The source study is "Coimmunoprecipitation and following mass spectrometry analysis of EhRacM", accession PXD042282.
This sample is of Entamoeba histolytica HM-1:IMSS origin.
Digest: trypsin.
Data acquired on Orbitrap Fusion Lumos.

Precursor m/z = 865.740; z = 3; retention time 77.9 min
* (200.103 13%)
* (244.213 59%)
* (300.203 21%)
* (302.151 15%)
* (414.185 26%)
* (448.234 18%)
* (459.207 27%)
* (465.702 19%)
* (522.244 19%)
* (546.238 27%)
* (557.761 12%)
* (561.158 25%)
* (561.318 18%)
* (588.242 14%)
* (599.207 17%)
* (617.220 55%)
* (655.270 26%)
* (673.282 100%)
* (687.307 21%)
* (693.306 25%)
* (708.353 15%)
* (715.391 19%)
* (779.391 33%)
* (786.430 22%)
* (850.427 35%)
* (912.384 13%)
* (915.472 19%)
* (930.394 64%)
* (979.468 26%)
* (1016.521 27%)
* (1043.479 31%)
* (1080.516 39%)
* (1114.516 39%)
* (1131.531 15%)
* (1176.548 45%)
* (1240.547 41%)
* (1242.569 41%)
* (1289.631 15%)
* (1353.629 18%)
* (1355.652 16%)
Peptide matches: {"ETHGYVGADLAQLC[Carbamidomethyl]TEAAM[Oxidation]LC[Carbamidomethyl]IR": "confident, 99%"}
PTMs: carbamidomethylation on C14, oxidation on M19 and carbamidomethylation on C21
Calculated monoisotopic mass: 2594.1927 Da
Bond coverage: 14 of 22
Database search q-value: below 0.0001
Source protein: Cdc48-like protein, putative (EHI_176970, C4LY22)
Location: 401-423
Precursor neutral mass: 2594.198 Da
Peak annotations: int(AQ) (200.103), y3 (448.234), b9^2+ (465.702), b10^2+ (522.244), b11^2+ (557.761), y4 (561.318), b5 (588.242), b6 (687.307), y5 (708.353), y6-CH4SO (715.391), y6 (779.391), y7-CH4SO (786.430), y7 (850.427), b9-H2O (912.384), y8-CH4SO (915.472), b9 (930.394), y8 (979.468), y9-CH4SO (1016.521), b10 (1043.479), y9 (1080.516), b11 (1114.516), y10-CH4SO (1176.548), y10 (1240.547), b12 (1242.569), y11-CH4SO (1289.631), y11 (1353.629), b13 (1355.652)